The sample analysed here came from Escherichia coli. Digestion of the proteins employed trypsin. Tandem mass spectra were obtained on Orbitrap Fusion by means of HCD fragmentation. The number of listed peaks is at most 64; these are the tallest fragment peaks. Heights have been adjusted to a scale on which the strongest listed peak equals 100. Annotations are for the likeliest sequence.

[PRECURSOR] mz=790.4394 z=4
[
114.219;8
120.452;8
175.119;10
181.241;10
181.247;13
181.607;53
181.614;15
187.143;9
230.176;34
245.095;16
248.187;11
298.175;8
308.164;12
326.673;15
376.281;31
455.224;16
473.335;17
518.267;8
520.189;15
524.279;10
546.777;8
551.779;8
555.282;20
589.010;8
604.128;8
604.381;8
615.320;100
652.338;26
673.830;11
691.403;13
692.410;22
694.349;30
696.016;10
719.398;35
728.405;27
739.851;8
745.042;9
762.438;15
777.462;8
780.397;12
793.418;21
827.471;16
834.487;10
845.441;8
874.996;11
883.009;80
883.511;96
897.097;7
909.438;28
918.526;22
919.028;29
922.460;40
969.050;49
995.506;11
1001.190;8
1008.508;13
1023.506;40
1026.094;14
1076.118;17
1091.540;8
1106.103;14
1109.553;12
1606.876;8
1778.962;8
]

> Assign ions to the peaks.
376.281	y1 +K[+229.1629]
692.410	y10^2+
777.462	y12^2+ +GL
834.487	y13^2+ +N
883.009	y14^2+ +P
589.010	y14^3+
918.526	y15^2+ +A
969.050	y16^2+ +T
1076.118	y18^2+ +TI
524.279	b2 +[+229.1629]-M[+15.9949]F
652.338	b3 +Q
780.397	b4 +Q
909.438	b5 +E
1008.508	b6 +V
1109.553	b7 +T
845.441	b5-CH4SO
1091.540	b7-H2O
883.511	y14^2+ M+1
919.028	y15^2+ M+1

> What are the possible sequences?
* [+229.1629]-M[+15.9949]FQQEVTITAPNGLHTRPAAQFVK[+229.1629] - very high, 99%

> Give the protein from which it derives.
Phosphocarrier protein HPr (ptsH, P0AA06), residues 1 to 24.